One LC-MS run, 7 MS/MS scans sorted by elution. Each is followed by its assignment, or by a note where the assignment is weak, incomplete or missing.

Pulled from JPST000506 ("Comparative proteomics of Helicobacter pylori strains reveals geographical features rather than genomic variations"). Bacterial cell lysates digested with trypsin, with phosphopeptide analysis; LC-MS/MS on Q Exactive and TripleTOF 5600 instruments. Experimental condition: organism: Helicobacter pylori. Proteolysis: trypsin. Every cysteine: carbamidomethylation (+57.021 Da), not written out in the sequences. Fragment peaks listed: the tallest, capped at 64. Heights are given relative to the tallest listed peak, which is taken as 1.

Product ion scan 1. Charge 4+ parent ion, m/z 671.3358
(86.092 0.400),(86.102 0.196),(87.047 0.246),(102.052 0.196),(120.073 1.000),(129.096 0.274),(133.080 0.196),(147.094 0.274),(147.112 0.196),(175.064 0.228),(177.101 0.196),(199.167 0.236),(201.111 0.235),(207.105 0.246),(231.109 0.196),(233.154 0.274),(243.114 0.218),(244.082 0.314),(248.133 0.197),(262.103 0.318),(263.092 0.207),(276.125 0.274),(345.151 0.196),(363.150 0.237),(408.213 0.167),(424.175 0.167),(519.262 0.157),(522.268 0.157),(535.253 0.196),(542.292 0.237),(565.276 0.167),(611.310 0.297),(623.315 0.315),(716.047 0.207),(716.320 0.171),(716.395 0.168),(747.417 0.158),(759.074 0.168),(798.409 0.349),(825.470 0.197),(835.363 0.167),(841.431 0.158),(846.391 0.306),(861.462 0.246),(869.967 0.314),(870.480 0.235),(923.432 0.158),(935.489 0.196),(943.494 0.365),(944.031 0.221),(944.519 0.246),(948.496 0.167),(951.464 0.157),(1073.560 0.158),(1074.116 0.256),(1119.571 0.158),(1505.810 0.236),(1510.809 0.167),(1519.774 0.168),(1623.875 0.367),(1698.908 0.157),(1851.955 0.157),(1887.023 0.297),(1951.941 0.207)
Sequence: SSSFQFLFDLGLRTNFAKTNFNK (90%)
Error: -17.2 ppm; Neutral mass: 2681.314 Da
Matched peaks:
147.112,y1
262.103,b3
522.268,y4
542.292,y9++
623.315,y5
716.047,y18+++
861.462,y15-NH3++
869.967,y15++
943.494,y16++
1073.560,y18++
1510.809,y13
1623.875,y14

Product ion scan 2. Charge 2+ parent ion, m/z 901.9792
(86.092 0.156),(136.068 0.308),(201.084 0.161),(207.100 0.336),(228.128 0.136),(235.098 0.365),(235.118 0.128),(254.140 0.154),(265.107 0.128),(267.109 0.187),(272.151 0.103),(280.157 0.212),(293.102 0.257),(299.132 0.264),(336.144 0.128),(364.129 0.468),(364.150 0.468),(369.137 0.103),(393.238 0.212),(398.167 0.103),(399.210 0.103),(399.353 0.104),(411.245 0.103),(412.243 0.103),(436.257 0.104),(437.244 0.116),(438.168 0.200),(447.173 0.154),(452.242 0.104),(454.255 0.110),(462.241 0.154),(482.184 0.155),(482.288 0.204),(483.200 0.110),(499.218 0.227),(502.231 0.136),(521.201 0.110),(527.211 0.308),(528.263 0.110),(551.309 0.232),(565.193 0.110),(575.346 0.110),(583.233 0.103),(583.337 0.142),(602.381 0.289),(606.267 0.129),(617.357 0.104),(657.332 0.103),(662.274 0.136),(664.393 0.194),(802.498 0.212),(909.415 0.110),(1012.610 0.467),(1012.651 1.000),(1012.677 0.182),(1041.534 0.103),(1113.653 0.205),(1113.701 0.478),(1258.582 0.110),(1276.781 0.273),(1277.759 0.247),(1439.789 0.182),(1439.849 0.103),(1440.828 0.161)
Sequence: YAEYYTPLSIASIIAK (90%)
Error: -3.5 ppm; Neutral mass: 1801.944 Da
Matched peaks:
364.150,b3
393.238,y8-NH3++
499.218,a4
527.211,b4
602.381,y6
802.498,y8
1012.651,y10
1113.701,y11
1439.789,y13

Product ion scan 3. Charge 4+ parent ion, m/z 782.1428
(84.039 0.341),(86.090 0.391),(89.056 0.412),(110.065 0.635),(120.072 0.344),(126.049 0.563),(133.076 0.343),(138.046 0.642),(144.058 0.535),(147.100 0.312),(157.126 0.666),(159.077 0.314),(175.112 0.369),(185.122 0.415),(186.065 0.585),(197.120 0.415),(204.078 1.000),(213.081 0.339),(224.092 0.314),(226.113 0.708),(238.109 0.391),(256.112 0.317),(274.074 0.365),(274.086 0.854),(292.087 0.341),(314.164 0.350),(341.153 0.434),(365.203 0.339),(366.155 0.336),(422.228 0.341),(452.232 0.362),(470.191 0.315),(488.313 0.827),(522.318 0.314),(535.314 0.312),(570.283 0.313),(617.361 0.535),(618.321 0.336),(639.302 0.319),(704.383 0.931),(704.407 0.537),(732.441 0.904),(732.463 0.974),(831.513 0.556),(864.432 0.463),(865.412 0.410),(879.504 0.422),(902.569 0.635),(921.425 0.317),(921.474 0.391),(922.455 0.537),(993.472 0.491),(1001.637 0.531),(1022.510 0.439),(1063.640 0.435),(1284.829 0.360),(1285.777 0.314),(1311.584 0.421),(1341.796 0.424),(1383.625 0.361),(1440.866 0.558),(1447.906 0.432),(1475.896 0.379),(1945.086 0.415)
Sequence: ALEVANRLPVIWLHMAECTGCSESLLR (90%)
Error: -6.4 ppm; Neutral mass: 3124.542 Da
Matched peaks:
452.232,y8-H2O++
488.313,y4
617.361,y5
704.383,y6
864.432,y7
921.474,y8
1022.510,y9
1063.640,b10
1311.584,y11
1475.896,b13

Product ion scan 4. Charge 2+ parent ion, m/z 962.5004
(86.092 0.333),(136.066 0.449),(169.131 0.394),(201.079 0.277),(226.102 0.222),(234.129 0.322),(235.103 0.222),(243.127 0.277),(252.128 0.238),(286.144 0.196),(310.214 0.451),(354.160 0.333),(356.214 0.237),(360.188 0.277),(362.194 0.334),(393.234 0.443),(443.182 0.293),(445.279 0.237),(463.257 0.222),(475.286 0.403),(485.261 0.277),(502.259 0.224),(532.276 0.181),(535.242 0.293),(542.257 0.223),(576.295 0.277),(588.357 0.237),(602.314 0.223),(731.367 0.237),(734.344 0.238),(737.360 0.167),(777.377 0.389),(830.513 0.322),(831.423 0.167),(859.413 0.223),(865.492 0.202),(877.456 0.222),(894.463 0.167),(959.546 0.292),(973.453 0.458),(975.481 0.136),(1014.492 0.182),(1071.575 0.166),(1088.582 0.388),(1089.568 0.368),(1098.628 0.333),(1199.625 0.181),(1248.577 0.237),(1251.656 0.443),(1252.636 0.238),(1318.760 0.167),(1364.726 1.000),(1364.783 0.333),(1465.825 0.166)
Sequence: EAYPVLYEELEILQSK (90%)
Error: -0.8 ppm; Neutral mass: 1922.986 Da
Matched peaks:
310.214,int PVL
475.286,y4
485.261,int ELEI
535.242,int LYEE
542.257,b5-H2O
731.367,int PVLYEE
830.513,y7
959.546,y8
1071.575,y9-NH3
1088.582,y9
1251.656,y10
1364.726,y11

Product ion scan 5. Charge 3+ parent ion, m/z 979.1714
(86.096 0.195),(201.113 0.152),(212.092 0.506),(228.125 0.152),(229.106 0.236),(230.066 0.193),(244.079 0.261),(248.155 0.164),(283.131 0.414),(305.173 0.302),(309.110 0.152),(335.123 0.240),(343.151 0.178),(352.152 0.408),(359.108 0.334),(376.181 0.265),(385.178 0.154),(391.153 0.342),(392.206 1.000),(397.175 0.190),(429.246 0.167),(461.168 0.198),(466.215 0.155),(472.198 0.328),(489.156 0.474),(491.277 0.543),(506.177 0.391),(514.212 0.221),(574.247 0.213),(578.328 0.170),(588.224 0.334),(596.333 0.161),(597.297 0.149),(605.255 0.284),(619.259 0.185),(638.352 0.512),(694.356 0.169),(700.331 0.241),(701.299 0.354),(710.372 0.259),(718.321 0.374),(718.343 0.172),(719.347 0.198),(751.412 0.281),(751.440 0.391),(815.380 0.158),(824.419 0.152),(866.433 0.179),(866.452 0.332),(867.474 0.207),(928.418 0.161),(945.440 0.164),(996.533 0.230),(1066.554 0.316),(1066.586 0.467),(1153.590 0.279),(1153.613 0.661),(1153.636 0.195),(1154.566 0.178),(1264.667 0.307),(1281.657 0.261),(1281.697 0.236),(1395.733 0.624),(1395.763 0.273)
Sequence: VDNEFIINPNASLLNQSSLDLFVSGTK (90%)
Error: -1.7 ppm; Neutral mass: 2934.492 Da
Matched peaks:
86.096,imm L/I
491.277,y5
588.224,b5-NH3
605.255,b5
638.352,y6
700.331,b6-H2O
718.343,b6
751.440,y7
866.452,y8
1066.586,y10
1153.613,y11
1281.657,y12
1395.733,y13

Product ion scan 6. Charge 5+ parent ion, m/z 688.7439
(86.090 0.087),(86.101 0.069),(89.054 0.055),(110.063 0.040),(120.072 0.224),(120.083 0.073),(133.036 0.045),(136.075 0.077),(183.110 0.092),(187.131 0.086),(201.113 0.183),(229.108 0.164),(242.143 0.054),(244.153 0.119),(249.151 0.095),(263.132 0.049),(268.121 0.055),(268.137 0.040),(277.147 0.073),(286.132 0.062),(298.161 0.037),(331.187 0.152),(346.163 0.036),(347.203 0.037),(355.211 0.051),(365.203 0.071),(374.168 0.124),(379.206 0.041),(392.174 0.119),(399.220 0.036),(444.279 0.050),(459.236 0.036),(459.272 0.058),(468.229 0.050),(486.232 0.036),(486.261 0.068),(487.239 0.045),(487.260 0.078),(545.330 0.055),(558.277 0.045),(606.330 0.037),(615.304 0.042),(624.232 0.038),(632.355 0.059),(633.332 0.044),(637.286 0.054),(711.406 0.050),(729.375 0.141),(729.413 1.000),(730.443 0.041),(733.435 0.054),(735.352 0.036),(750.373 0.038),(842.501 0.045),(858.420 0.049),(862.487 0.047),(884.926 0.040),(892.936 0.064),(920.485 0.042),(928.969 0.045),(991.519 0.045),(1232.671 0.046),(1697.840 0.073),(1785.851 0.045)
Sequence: EVYIAGILQHIEEAGIHSGDSACFIPSTLSPK (60%)
Neutral mass: 3438.683 Da
Matched peaks:
120.083,imm F
136.075,imm Y
374.168,b3-H2O
379.206,int LQH
392.174,b3
399.220,int IPST
444.279,y4
487.260,b4-H2O
545.330,y5
615.304,b6-H2O
632.355,y6
633.332,b6
711.406,y7-H2O
729.413,y7
842.501,y8
928.969,b17-NH3++

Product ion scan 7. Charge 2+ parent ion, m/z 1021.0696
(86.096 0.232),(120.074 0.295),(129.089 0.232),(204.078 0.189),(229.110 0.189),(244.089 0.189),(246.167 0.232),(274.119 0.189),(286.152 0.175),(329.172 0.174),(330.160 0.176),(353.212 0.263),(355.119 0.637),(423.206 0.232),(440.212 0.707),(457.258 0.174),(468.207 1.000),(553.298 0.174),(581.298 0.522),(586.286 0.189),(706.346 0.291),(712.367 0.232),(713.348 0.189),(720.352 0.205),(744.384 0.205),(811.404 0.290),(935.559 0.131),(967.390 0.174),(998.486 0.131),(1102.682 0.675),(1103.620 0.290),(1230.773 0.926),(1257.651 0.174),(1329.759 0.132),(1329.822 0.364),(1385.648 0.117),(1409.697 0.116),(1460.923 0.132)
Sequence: [-17.0265]-QGADILMVKPALAYLDIVK (90%)
Error: -4.1 ppm; Neutral mass: 2040.125 Da
Matched peaks:
86.096,imm L/I
355.119,b4
440.212,a5
457.258,y4-NH3
468.207,b5
553.298,a6
581.298,b6
811.404,b8
1329.822,y12